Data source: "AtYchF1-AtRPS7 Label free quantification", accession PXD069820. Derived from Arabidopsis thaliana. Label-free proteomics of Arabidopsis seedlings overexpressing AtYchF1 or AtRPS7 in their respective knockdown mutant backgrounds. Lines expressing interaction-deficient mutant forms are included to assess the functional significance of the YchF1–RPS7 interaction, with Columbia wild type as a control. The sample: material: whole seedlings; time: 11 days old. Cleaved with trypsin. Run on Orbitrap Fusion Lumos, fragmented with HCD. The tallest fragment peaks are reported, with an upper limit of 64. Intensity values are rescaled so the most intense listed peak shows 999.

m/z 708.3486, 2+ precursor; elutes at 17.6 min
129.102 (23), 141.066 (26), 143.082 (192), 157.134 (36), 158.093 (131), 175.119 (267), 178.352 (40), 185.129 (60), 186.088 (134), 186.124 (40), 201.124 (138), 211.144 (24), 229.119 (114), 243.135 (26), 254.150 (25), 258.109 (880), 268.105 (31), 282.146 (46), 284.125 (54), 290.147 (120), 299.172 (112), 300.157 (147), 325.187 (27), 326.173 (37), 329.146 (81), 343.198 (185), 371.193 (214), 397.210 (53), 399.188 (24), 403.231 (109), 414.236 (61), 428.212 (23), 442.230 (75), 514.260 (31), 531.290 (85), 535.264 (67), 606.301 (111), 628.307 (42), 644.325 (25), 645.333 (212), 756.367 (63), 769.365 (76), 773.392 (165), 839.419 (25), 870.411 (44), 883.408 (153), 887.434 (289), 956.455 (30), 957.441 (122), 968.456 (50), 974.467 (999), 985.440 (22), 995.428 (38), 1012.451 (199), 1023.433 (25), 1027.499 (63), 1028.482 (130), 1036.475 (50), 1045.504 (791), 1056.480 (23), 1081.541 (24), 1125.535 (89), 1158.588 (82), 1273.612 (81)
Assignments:
143.082 b2
157.134 internal LA-CO
158.093 y1-NH3
175.119 y1
185.129 internal LA
201.124 internal DL-CO
229.119 internal DL
258.109 b3
290.147 y2
300.157 internal ADL
343.198 a4
371.193 b4
403.231 y3
414.236 a5
442.230 b5
514.260 y4-NH3
531.290 y4
628.307 y5-NH3
645.333 y5
756.367 y6-NH3
773.392 y6
870.411 y7-NH3
887.434 y7
956.455 y8-H2O
957.441 y8-NH3
974.467 y8
1027.499 y9-H2O
1028.482 y9-NH3
1045.504 y9
1158.588 y10
1273.612 y11
Peptide candidates:
1. AADLASNQNQLDR, probability 0.99
Formula: C56H94N20O23 | Bonds covered: 11 of 12 | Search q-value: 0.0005 | Source protein: 12S seed storage protein CRB (CRB, P15456) | Protein positions: 167-179 | Measured neutral mass: 1414.683 Da | Termini: one end was not made by the enzyme